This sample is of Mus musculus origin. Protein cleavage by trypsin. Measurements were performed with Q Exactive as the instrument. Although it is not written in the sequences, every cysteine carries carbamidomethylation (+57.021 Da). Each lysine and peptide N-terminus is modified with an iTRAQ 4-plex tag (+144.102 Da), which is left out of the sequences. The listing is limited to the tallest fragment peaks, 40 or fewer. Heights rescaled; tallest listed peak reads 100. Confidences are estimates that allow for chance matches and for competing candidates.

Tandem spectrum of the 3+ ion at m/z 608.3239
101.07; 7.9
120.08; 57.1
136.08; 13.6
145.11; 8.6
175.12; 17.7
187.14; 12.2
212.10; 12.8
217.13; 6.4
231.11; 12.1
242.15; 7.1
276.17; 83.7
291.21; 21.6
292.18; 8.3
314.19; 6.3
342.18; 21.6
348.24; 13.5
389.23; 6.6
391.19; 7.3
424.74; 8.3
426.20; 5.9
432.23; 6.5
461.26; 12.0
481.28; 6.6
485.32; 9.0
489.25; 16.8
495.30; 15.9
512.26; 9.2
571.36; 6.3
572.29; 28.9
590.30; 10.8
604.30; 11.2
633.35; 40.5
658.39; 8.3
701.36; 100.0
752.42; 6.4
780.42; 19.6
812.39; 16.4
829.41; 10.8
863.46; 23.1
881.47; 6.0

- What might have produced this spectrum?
  FPPFFTLQPNVDTR
Confidence in the match: almost certain

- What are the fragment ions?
  175.12 is y1, 276.17 is y2, 391.19 is y3, 604.30 is y5, 701.36 is y6, 829.41 is y7, 292.18 is b1, 389.23 is b2, 633.35 is b4, 780.42 is b5, 881.47 is b6, 342.18 is y6-H2O++, 812.39 is y7-NH3, 863.46 is b6-H2O, 752.42 is a5, 212.10 is internal-PN, 242.15 is internal-LQ, 426.20 is internal-PNVD, 489.25 is internal-PPFF, 590.30 is internal-PPFFT, 101.07 is immonium Q, 120.08 is immonium F, 145.11 is tag ion